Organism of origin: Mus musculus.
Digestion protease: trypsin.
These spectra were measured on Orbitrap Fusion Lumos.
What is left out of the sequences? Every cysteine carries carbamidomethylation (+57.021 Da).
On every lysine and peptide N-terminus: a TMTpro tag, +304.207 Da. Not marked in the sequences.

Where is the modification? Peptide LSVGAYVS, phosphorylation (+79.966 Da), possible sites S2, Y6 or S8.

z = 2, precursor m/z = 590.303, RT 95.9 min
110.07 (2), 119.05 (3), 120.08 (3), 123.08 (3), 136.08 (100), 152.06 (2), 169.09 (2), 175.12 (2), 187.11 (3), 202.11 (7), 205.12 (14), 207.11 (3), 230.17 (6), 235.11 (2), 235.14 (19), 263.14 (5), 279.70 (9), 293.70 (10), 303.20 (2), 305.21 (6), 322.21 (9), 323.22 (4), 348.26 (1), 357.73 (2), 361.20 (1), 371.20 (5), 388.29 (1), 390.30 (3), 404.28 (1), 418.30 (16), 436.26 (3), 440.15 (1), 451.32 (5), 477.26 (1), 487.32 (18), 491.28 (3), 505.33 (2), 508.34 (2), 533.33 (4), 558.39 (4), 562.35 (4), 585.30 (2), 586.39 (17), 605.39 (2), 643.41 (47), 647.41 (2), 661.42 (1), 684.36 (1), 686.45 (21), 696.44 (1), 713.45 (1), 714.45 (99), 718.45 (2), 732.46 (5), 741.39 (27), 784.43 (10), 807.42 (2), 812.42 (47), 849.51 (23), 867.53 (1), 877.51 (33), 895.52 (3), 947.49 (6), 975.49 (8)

b2 at 585.30, b4 at 741.39 and b5 at 812.42 will fit S2 but will not fit Y6. Looking at y2 at 205.12, b4 at 741.39 and b5 at 812.42, the match is with S2, not with S8. The answer is S2, corresponding to LS(+79.97)VGAYVS.

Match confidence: near certain
Peak labels: {"205.12": "y2", "418.30": "b1", "585.30": "b2", "684.36": "b3", "741.39": "b4", "812.42": "b5", "975.49": "b6", "187.11": "y2-H2O", "487.32": "b2-H3PO4", "586.39": "b3-H3PO4", "643.41": "b4-H3PO4", "714.45": "b5-H3PO4", "877.51": "b6-H3PO4", "390.30": "a1", "784.43": "a5", "947.49": "a6", "207.11": "int. AY-CO", "235.11": "int. AY", "235.14": "int. YV-CO", "263.14": "int. YV", "136.08": "immonium Y", "305.21": "tag ion"}